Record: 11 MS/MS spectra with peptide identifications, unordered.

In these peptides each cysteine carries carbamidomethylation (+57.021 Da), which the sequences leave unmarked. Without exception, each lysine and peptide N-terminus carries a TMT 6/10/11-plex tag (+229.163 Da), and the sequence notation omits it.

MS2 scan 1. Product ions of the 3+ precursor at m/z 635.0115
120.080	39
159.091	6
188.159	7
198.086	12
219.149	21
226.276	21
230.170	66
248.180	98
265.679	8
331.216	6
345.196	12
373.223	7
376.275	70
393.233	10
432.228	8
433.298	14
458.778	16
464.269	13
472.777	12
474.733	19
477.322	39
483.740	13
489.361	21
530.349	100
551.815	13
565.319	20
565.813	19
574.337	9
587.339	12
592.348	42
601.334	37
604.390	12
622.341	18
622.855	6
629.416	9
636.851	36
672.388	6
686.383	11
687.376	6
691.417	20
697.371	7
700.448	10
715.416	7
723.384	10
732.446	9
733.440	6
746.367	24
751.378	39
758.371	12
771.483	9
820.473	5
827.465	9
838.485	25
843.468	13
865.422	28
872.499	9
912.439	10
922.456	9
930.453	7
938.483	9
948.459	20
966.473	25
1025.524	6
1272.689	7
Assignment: YATGENTVFVDTK (0.99)
Modifications: only the fixed ones
Explained intensity: 41%
Source protein: Oxysterol-binding protein-related protein 9 (OSBPL9, Q96SU4)
Peak assignments: 376.28 -> y1, 230.17 -> cleaved tag, 592.35 -> y3, 751.38 -> b5, 477.32 -> y2, 120.08 -> F immonium, 865.42 -> b6, 838.49 -> y5, 966.47 -> b7, 565.32 -> b3, 691.42 -> y4, 948.46 -> b7-H2O, 622.34 -> b4, 464.27 -> b2, 393.23 -> b1, 723.38 -> a5, 574.34 -> y3-H2O, 820.47 -> y5-H2O

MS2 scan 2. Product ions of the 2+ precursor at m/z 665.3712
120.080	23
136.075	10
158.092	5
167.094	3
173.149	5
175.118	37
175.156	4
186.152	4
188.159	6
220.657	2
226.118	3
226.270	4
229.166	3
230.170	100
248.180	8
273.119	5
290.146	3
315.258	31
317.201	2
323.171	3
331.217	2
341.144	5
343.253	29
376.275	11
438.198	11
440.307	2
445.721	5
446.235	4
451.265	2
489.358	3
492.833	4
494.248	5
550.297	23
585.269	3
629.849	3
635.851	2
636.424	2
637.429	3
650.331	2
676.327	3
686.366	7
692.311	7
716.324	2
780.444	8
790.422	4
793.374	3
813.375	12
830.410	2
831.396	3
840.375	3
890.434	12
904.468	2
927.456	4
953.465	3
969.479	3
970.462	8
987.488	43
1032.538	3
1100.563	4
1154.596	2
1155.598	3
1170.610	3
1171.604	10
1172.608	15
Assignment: LPPQDFLDR (0.99)
Modifications: only the fixed ones
Explained intensity: 67%
Source protein: Cytoskeleton-associated protein 4 (CKAP4, Q07065)
Peak assignments: 230.17 -> cleaved tag, 987.49 -> y8, 175.12 -> y1, 315.26 -> a1, 343.25 -> b1, 120.08 -> F immonium, 550.30 -> y4, 890.43 -> y7, 438.20 -> internal-PPQD, 780.44 -> b5, 970.46 -> y8-NH3, 341.14 -> internal-PQD, 273.12 -> y2-NH3, 158.09 -> y1-NH3, 445.72 -> y7++, 494.25 -> y8++, 226.12 -> internal-PQ, 323.17 -> internal-PPQ, 969.48 -> y8-H2O, 290.15 -> y2, 585.27 -> internal-PPQDF, 716.32 -> internal-PQDFLD, 440.31 -> b2

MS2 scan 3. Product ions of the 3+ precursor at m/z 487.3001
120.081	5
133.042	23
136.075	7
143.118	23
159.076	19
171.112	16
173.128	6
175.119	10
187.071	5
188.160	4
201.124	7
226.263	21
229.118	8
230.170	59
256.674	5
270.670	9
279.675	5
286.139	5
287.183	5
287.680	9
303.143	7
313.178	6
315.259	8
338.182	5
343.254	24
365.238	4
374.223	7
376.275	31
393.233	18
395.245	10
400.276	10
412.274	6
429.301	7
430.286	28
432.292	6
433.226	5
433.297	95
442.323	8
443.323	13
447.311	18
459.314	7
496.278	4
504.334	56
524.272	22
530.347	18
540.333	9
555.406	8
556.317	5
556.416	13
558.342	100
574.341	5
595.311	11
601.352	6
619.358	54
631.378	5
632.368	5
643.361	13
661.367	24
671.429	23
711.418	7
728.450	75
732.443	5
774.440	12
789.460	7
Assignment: LSQLGLDAGK (0.99)
Modifications: only the fixed ones
Explained intensity: 65%
Source protein: TGF-beta-activated kinase 1 and MAP3K7-binding protein 1 (TAB1, Q15750)
Peak assignments: 558.34 -> b3, 433.30 -> y2, 728.45 -> b5, 230.17 -> cleaved tag, 504.33 -> y3, 619.36 -> y4, 376.28 -> y1, 430.29 -> b2, 343.25 -> b1, 671.43 -> b4, 143.12 -> internal-LG-CO, 159.08 -> internal-DA-CO, 530.35 -> a3, 171.11 -> internal-LG, 540.33 -> b3-H2O, 315.26 -> a1, 229.12 -> internal-LD, 201.12 -> internal-LD-CO, 789.46 -> y6, 711.42 -> b5-NH3, 601.35 -> y4-H2O, 412.27 -> b2-H2O, 286.14 -> internal-GLD, 187.07 -> internal-DA, 732.44 -> y5

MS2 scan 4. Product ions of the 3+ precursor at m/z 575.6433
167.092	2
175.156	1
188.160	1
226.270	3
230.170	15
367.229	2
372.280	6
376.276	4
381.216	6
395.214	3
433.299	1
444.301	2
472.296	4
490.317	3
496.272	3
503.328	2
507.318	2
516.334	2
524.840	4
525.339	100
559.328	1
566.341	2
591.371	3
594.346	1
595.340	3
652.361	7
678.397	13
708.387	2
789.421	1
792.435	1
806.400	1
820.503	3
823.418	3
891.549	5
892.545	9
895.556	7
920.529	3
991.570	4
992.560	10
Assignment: HEVGHIDNSMK (0.90)
Modifications: only the fixed ones
Explained intensity: 19%
Source protein: Endoplasmic reticulum-Golgi intermediate compartment protein 1 (ERGIC1, Q969X5)
Peak assignments: 230.17 -> cleaved tag, 652.36 -> b4, 376.28 -> y1, 595.34 -> b3, 496.27 -> b2, 823.42 -> y5, 395.21 -> b5++, 708.39 -> y4, 507.32 -> y2, 367.23 -> b1, 594.35 -> y3, 789.42 -> b5

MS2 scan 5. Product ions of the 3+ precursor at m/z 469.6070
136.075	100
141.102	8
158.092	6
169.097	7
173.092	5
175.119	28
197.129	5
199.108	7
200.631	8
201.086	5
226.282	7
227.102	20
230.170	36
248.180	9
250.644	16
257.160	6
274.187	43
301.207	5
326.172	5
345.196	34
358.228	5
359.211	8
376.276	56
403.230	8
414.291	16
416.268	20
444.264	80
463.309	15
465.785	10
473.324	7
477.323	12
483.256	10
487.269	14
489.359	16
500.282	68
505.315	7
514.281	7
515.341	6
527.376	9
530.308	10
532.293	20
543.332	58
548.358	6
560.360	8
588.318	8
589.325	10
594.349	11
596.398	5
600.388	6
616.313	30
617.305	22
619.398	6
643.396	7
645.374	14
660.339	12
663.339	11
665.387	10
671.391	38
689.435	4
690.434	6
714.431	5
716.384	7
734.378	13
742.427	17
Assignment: QSSLPAMSK (0.90)
Modifications: only the fixed ones
Explained intensity: 18%
Source protein: Protein wntless homolog (WLS, Q5T9L3)
Peak assignments: 376.28 -> y1, 230.17 -> cleaved tag, 532.29 -> b3, 742.43 -> b5, 463.31 -> y2, 645.37 -> b4, 594.35 -> y3, 665.39 -> y4, 514.28 -> b3-H2O, 358.23 -> b1, 714.43 -> a5

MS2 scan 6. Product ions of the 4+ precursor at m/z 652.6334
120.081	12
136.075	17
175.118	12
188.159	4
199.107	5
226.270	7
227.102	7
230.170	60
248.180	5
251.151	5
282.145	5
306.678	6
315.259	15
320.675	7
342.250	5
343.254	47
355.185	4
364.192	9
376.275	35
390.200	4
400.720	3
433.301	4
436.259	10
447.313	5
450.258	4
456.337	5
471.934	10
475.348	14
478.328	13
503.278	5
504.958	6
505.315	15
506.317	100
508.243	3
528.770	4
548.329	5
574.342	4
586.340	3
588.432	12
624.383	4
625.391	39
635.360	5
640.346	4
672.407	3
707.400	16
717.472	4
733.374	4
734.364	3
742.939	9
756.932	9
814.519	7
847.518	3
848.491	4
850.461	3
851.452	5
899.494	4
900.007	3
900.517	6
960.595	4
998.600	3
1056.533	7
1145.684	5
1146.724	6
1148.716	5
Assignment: CLHSLTDKVPPSPELVK (0.99)
Modifications: only the fixed ones
Explained intensity: 36%
Source protein: Symplekin (SYMPK, Q92797)
Peak assignments: 230.17 -> cleaved tag, 376.28 -> y1, 707.40 -> b8++, 475.35 -> y2, 588.43 -> y3, 471.93 -> b8+++, 756.93 -> b9++, 364.19 -> b4++, 320.68 -> b3++, 814.52 -> y5, 1056.53 -> b7, 504.96 -> b9+++, 282.15 -> internal-PPS, 503.28 -> b2, 548.33 -> y8++, 717.47 -> y4, 355.19 -> b4-H2O++, 640.35 -> b3, 528.77 -> b7++, 390.20 -> b1, 574.34 -> internal-TDK, 998.60 -> y7, 508.24 -> internal-PPSPE

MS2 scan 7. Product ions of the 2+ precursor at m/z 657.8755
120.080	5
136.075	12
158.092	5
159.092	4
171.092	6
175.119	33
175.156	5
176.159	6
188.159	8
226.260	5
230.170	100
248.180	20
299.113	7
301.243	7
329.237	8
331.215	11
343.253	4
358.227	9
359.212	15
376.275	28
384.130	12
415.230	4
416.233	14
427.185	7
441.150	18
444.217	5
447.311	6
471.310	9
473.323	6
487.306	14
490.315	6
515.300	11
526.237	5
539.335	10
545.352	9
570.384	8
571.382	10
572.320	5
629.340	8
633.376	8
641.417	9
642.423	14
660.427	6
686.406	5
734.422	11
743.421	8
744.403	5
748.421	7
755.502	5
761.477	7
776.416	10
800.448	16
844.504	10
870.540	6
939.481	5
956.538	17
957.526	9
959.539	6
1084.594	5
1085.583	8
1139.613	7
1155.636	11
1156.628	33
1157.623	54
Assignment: EGVGGFYK (0.99)
Modifications: only the fixed ones
Explained intensity: 40%
Source protein: Solute carrier family 25 member 32 (SLC25A32, Q9H2D1)
Peak assignments: 230.17 -> cleaved tag, 376.28 -> y1, 956.54 -> y7, 800.45 -> y5, 359.21 -> b1, 416.23 -> b2, 487.31 -> a3, 136.08 -> Y immonium, 331.22 -> a1, 515.30 -> b3, 539.34 -> y2, 776.42 -> b6, 743.42 -> y4, 629.34 -> b5, 748.42 -> a6, 939.48 -> b7, 572.32 -> b4, 686.41 -> y3, 120.08 -> F immonium

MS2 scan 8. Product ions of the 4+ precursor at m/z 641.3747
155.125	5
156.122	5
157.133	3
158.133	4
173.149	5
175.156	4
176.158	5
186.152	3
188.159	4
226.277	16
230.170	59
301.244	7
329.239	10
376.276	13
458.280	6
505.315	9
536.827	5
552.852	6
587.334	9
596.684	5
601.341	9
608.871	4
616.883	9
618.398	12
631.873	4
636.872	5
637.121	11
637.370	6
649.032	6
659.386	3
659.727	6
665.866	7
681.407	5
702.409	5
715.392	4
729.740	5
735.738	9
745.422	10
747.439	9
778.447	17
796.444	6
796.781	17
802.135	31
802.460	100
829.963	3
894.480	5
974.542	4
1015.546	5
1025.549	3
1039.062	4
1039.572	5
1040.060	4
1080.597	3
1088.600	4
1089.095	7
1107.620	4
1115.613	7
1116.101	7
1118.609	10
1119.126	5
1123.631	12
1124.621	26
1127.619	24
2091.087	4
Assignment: VEEQKEEQKELEK (0.99)
Modifications: only the fixed ones
Explained intensity: 37%
Source protein: Cell division cycle and apoptosis regulator protein 1 (CCAR1, Q8IX12)
Peak assignments: 230.17 -> cleaved tag, 376.28 -> y1, 618.40 -> y3, 637.12 -> p-NH3++++, 745.42 -> y12+++, 329.24 -> b1, 505.32 -> y2, 587.33 -> b3, 747.44 -> y4, 616.88 -> y6++, 601.34 -> b6++, 301.24 -> a1, 665.87 -> b7++, 458.28 -> b2, 552.85 -> y5++, 649.03 -> b10+++, 637.37 -> p-NH3++++ M+1, 536.83 -> b5++, 636.87 -> p-H2O++++, 729.74 -> b12+++, 681.41 -> y7++, 702.41 -> y11+++, 715.39 -> b4, 659.39 -> y10+++

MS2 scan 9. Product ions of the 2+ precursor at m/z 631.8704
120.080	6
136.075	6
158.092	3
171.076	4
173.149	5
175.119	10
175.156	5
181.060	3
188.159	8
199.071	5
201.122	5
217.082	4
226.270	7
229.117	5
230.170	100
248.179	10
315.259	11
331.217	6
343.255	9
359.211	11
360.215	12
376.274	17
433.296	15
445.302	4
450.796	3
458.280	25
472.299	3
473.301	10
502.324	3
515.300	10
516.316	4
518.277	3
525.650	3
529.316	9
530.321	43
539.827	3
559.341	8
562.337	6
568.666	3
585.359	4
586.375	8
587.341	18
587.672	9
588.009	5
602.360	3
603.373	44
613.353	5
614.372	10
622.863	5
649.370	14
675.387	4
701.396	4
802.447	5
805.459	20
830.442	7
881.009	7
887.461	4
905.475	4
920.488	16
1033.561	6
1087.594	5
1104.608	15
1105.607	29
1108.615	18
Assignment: IDGVSEGK (0.99)
Modifications: only the fixed ones
Explained intensity: 42%
Source protein: Bifunctional 3'-5' exonuclease/ATP-dependent helicase WRN (WRN, Q14191)
Peak assignments: 230.17 -> cleaved tag, 458.28 -> b2, 805.46 -> y6, 376.27 -> y1, 920.49 -> y7, 433.30 -> y2, 649.37 -> y4, 315.26 -> a1, 515.30 -> b3, 614.37 -> b4, 343.26 -> b1, 586.38 -> a4, 830.44 -> b6, 562.34 -> y3, 622.86 -> p-H2O++, 802.45 -> a6, 887.46 -> b7, 701.40 -> b5

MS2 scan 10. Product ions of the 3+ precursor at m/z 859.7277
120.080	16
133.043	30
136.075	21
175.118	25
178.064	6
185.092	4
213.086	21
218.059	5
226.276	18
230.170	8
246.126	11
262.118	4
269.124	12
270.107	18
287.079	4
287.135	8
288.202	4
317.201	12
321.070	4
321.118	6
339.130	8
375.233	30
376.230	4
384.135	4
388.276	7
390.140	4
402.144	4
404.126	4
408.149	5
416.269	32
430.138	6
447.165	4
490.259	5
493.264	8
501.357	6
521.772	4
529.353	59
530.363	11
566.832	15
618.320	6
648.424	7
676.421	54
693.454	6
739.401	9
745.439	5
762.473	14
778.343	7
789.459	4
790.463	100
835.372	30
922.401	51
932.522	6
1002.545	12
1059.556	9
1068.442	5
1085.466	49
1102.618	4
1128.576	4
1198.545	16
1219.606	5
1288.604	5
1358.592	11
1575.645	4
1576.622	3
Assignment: SVLFNPDGCCLYSGCQDSLR (0.99)
Modifications: only the fixed ones
Explained intensity: 79%
Source protein: Katanin p80 WD40 repeat-containing subunit B1 (KATNB1, Q9BVA0)
Peak assignments: 790.46 -> b5, 529.35 -> b3, 676.42 -> b4, 922.40 -> y8, 1085.47 -> y9, 416.27 -> b2, 375.23 -> y3, 835.37 -> y7, 133.04 -> C(cam) immonium, 175.12 -> y1, 213.09 -> internal-PD, 136.08 -> Y immonium, 270.11 -> internal-PDG, 120.08 -> F immonium, 1198.55 -> y10, 762.47 -> a5, 317.20 -> b1, 1002.55 -> b7, 1358.59 -> y11, 1059.56 -> b8, 230.17 -> cleaved tag, 648.42 -> a4, 388.28 -> a2, 778.34 -> y6, 618.32 -> y5, 501.36 -> a3, 430.14 -> internal-PDGC, 490.26 -> y4, 218.06 -> internal-GC, 1068.44 -> y9-NH3, 1219.61 -> b9, 288.20 -> y2, 1575.65 -> y13, 321.07 -> internal-CC, 262.12 -> internal-FN, 185.09 -> internal-PD-CO

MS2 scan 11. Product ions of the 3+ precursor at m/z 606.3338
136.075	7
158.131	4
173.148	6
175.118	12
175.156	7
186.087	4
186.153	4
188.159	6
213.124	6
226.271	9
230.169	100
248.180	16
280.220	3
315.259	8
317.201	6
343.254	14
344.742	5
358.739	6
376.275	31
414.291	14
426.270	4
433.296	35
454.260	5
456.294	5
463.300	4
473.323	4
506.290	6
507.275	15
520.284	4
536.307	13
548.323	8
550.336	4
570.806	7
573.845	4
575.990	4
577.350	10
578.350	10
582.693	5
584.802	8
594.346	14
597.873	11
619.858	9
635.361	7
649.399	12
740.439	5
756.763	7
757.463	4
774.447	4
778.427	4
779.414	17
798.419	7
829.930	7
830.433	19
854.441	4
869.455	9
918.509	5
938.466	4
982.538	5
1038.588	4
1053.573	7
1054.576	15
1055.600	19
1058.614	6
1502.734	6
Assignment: KEYCELCK (0.90)
Modifications: only the fixed ones
Explained intensity: 30%
Source protein: E3 ubiquitin-protein ligase MARCHF6 (MARCHF6, O60337)
Peak assignments: 230.17 -> cleaved tag, 376.28 -> y1, 536.31 -> y2, 649.40 -> y3, 584.80 -> b5++, 136.08 -> Y immonium, 358.74 -> b2++, 778.43 -> y4, 520.28 -> b4++, 938.47 -> y5

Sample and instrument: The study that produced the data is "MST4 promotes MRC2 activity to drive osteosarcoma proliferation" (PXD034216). The sample derives from Homo sapiens. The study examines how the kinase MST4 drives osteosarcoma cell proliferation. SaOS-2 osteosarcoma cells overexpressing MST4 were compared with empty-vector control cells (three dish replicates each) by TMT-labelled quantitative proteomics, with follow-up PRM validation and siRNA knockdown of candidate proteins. Experimental condition: strain: SaOS-2; material: osteosarcoma cells; tmt mix: MST4 overexpression and empty vector control, three replicates each. Proteins were digested with trypsin. Peptides were fragmented with HCD and the spectra were recorded on Orbitrap Fusion.